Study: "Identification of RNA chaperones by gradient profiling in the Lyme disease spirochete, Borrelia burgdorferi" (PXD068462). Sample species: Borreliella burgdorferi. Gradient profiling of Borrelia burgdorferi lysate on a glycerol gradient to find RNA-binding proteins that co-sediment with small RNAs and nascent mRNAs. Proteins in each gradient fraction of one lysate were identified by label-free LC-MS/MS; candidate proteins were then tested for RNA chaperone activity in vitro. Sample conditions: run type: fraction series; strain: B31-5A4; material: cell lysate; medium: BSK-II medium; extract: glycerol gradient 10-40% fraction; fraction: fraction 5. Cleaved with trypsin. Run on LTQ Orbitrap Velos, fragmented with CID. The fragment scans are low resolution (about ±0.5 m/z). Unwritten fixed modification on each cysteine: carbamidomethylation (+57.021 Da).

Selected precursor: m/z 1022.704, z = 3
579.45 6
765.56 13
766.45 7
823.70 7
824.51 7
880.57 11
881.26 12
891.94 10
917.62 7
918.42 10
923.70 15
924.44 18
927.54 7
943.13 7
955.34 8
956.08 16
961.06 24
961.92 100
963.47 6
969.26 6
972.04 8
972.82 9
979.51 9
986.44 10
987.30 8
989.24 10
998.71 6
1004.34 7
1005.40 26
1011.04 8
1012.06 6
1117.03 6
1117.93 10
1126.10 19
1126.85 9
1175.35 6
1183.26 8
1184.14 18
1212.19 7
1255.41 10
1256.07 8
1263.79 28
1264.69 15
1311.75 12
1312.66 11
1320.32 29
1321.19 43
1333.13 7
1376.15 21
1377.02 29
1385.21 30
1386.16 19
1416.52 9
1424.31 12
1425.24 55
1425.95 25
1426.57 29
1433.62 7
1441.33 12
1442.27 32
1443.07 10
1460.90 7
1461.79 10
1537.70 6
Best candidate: unknown
Observed mass: 3065.090 Da